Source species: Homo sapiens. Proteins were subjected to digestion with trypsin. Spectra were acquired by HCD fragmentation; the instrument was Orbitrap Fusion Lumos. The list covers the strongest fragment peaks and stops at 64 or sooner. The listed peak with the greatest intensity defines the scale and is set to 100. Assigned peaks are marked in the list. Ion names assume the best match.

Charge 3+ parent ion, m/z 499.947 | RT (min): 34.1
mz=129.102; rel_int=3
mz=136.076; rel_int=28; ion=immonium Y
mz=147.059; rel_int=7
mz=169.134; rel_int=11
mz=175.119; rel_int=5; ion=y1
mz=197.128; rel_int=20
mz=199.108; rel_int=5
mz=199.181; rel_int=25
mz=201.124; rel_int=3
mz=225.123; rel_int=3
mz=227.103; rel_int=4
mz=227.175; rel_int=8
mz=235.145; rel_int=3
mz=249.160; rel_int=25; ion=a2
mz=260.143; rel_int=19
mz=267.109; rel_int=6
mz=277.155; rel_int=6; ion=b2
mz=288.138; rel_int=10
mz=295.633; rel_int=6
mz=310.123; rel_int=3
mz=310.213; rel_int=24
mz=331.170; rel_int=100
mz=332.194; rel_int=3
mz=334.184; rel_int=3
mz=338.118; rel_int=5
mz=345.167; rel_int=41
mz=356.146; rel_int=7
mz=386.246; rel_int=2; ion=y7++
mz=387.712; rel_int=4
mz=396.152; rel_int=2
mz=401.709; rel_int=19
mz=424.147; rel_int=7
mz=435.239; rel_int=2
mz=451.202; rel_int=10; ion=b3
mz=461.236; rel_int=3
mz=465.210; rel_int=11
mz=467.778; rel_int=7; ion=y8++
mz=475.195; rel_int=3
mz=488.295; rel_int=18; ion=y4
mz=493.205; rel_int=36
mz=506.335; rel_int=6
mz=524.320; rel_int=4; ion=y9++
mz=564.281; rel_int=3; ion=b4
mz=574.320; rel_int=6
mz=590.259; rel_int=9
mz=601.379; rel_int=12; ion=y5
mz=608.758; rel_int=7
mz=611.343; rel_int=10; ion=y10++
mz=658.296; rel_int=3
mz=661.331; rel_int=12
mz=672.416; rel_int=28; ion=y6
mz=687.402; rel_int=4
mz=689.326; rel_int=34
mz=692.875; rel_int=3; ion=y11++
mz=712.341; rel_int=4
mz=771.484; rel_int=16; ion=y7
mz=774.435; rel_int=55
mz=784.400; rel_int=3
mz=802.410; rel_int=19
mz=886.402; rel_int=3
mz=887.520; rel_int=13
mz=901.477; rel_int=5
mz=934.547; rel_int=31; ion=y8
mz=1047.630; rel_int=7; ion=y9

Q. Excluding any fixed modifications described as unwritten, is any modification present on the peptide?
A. Yes. Modification list: propionamide on C3.

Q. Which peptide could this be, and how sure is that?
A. LYC[+71.0371]IYVAIGQKR
Conf.: probable